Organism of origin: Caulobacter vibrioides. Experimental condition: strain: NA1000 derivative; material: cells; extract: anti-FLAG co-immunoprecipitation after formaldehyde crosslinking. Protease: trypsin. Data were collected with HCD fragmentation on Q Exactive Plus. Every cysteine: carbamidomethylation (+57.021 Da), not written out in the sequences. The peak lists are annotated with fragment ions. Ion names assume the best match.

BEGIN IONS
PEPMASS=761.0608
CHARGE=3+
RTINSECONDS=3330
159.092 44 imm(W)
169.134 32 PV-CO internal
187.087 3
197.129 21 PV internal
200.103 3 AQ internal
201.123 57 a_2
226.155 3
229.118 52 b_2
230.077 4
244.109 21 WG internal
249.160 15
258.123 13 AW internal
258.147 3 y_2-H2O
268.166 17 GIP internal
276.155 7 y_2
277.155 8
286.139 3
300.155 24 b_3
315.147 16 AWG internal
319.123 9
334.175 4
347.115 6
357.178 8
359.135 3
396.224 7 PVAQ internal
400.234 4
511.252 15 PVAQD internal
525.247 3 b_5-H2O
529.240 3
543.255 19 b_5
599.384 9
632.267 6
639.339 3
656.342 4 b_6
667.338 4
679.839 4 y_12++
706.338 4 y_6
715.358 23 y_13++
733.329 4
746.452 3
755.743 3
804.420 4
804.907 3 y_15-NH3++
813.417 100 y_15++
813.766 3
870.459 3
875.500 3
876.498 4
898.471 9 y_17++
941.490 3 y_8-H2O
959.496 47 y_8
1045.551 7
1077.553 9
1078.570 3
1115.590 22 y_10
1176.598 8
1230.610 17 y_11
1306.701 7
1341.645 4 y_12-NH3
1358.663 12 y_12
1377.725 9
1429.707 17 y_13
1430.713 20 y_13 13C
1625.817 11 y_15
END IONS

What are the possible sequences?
{"DLAWGIPVAQDGVPRPGFEEK": "confident, 99%"}
Likely interfering peptide: IYGLDNVQAGEMLEFPKAGVK, 3+, precursor 760.39. Ions: b_2 277.155, b_3 334.175, y_6 599.384, y_7 746.452, y_8 875.500